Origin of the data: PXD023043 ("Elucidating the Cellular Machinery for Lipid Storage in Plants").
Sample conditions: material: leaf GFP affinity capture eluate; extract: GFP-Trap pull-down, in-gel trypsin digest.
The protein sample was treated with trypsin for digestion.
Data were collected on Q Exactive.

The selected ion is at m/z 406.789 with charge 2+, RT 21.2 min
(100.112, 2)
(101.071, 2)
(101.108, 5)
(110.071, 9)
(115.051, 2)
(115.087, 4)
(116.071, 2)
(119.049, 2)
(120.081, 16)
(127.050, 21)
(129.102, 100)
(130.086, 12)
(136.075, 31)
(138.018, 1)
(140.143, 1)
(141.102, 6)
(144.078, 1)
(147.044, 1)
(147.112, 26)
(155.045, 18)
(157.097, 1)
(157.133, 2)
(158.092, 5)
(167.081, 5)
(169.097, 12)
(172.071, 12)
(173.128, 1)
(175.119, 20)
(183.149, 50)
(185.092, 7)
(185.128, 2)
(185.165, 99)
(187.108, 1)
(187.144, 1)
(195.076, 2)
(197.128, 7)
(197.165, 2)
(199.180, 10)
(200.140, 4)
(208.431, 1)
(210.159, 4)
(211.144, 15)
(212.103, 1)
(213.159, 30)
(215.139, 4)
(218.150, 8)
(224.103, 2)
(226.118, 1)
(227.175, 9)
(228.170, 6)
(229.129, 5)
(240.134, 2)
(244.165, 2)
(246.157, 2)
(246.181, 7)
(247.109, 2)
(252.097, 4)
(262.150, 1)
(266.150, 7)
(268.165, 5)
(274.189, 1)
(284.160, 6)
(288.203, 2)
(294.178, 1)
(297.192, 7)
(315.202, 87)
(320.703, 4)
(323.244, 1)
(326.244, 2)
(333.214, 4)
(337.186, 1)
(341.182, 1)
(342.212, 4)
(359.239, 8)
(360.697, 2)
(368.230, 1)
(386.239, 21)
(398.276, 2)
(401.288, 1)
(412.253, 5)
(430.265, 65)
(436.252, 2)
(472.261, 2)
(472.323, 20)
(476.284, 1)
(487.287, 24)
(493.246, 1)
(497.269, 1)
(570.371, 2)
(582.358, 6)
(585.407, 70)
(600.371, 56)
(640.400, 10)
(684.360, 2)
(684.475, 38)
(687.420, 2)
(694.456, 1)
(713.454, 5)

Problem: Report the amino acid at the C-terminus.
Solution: Arginine, symbol R.

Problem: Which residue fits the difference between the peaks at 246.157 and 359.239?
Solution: Observed difference: 113.082. Matching residue: leucine or isoleucine (L/I). Residue mass: 113.084.

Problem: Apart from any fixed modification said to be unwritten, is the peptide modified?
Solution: No, nothing to report.

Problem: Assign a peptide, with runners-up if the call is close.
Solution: KVIILAR
Chance of being right: 0.99
Alternative assignments: none

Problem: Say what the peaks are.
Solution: 101.108 [a1], 158.092 [y1-NH3], 175.119 [y1], 210.159 [b2-H2O], 211.144 [b2-NH3], 228.170 [b2], 229.129 [y2-NH3], 246.157 [y2], 323.244 [b3-H2O], 342.212 [y3-NH3], 359.239 [y3], 398.276 [prec-NH3^2+], 472.323 [y4], 585.407 [y5], 684.475 [y6]

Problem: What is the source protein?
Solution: Bifunctional aspartokinase/homoserine dehydrogenase 1, chloroplastic-like (LOC104249651, A0A1U7YK17, Nicotiana sylvestris), residues 782 to 788 (shared; other genes: 7).

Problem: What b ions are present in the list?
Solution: b2.

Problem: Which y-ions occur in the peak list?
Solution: y1, y2, y3, y4, y5 and y6.